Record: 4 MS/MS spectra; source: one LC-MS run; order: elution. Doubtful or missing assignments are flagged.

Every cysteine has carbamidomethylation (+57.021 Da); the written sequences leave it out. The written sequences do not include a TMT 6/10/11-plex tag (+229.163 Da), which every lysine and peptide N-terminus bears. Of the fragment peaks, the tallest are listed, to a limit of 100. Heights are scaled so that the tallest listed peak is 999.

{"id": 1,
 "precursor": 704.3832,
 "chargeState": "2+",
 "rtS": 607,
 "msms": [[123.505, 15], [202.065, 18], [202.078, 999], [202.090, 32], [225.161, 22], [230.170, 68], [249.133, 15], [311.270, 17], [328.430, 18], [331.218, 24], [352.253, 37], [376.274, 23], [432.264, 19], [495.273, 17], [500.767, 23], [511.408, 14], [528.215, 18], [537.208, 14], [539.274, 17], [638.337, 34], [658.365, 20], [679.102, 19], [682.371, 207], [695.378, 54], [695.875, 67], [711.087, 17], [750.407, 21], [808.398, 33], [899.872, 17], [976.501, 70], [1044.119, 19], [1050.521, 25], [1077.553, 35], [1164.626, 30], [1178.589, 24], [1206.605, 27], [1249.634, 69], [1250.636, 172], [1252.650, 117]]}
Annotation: -
Match: not identified
Measured neutral mass: 1406.752 Da

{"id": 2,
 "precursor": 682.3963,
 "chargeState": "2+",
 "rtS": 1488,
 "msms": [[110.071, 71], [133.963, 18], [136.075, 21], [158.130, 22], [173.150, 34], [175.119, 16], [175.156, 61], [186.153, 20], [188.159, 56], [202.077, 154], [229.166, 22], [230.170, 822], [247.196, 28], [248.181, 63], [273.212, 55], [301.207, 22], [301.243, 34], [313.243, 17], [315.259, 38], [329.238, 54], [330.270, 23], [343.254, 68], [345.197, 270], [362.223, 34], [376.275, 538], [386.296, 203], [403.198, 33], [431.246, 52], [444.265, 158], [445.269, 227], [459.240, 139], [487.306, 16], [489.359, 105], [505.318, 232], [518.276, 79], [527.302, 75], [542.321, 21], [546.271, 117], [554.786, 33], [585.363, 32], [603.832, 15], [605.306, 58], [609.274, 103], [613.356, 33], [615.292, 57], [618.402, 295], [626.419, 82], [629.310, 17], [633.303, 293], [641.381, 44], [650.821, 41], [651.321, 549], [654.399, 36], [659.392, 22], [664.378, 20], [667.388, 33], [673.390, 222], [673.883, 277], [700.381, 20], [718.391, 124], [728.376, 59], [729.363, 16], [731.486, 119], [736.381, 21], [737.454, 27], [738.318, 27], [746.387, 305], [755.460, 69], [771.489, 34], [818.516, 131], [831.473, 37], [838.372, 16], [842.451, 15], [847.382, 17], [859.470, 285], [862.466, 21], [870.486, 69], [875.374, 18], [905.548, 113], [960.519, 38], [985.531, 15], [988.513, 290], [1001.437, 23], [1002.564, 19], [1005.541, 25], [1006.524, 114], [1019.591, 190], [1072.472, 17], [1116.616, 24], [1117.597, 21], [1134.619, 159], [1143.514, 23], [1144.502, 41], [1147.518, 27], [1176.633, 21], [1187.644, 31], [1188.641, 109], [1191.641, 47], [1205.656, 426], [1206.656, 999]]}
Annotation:
230.170 → intact tag
376.275 → y1
746.387 → b5
618.402 → y3
633.303 → b4
988.513 → b7
673.883 → precursor-NH3^2
673.390 → precursor-H2O^2
818.516 → y5
718.391 → a5
731.486 → y4
546.271 → b3
489.359 → y2
518.276 → a3
728.376 → b5-H2O
605.306 → a4
615.292 → b4-H2O
431.246 → b2
960.519 → a7
1002.564 → y7-H2O
729.363 → b5-NH3
Match: NSDSIEIK (85%)
Precursor error: +1.5 ppm; Matched intensity: 38%; From protein: Uncharacterized protein (QX233_02325, A0AAJ1R417); Measured neutral mass: 1362.778 Da

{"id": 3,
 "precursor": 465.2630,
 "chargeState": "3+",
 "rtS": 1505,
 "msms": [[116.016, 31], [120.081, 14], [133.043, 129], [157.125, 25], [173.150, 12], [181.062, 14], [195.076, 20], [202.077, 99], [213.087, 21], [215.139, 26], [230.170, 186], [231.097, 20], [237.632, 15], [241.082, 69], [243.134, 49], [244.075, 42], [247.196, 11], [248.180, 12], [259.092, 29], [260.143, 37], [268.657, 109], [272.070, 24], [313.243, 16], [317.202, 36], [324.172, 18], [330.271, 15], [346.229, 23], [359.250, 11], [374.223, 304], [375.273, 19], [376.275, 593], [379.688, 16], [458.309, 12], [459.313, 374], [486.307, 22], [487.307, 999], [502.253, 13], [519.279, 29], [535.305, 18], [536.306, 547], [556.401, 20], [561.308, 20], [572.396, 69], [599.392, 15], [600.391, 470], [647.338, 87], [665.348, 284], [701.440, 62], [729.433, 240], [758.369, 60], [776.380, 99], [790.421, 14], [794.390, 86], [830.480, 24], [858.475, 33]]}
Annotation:
487.307 → b3
376.275 → y1
536.306 → y2
600.391 → b4
459.313 → a3
374.223 → b2
665.348 → y3
729.433 → b5
230.170 → intact tag
133.043 → immonium C(cam)
268.657 → y2^2
776.380 → y4-H2O
647.338 → y3-H2O
794.390 → y4
241.082 → internal EE-H2O
572.396 → a4
701.440 → a5
243.134 → internal LE
260.143 → y2-NH3^2
317.202 → b1
858.475 → b6
259.092 → internal EE
519.279 → y2-NH3
215.139 → internal LE-CO
830.480 → a6
346.229 → a2
231.097 → internal EE-CO
324.172 → y3-H2O^2
359.250 → y1-NH3
Match: SGILEECK (98%)
Precursor error: -1.2 ppm; Matched intensity: 89%; Measured neutral mass: 1392.767 Da

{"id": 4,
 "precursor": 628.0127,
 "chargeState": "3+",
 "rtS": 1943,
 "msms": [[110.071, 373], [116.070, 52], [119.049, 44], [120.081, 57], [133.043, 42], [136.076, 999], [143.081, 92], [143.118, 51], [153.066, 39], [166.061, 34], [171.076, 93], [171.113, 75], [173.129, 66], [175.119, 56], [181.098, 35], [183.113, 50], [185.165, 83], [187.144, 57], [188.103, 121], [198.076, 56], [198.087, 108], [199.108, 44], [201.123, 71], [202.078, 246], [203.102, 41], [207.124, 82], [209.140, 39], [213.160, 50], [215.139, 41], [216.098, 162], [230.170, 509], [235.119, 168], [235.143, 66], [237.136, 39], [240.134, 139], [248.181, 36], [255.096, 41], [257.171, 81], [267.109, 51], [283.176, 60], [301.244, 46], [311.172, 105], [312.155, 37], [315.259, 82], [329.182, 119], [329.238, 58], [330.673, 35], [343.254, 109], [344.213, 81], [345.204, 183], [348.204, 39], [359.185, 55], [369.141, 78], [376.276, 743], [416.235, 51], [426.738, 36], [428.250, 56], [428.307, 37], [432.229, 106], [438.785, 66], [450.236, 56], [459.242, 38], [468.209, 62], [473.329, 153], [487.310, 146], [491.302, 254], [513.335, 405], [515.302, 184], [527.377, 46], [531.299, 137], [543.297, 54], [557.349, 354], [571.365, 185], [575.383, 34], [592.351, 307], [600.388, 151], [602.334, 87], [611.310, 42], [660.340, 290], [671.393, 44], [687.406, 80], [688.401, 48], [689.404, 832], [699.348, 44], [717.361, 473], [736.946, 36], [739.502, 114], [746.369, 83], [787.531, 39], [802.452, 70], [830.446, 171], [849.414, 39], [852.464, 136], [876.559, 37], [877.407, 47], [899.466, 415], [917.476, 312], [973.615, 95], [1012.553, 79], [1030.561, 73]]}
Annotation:
136.076 → immonium Y
689.404 → y4
376.276 → y1
230.170 → intact tag
717.361 → b5
899.466 → b7-H2O
917.476 → b7
592.351 → y3
660.340 → b4
491.302 → y2
345.204 → y4^2
830.446 → b6
531.299 → b3
852.464 → y5
432.229 → b2
1012.553 → b8-H2O
171.113 → internal GI
1030.561 → b8
201.123 → internal IS
802.452 → a6
173.129 → internal IS-CO
143.118 → internal GI-CO
183.113 → internal IS-H2O
671.393 → y4-H2O
199.108 → internal PT
699.348 → b5-H2O
426.738 → y5^2
181.098 → internal PT-H2O
Match: SDVEGISIYPTDK (99%)
Precursor error: +1.4 ppm; Matched intensity: 51%; From protein: Phytase (EU348_20500, A0A411DSR7); Measured neutral mass: 1881.016 Da

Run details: Taxonomy: Chryseobacterium sp. P567. Sample details: strain: WX1; material: cells; time: 24 h; medium: doxycycline degradation medium. For digestion, trypsin was used. The measurements used Orbitrap Exploris 480 as the mass spectrometer and HCD for fragmentation.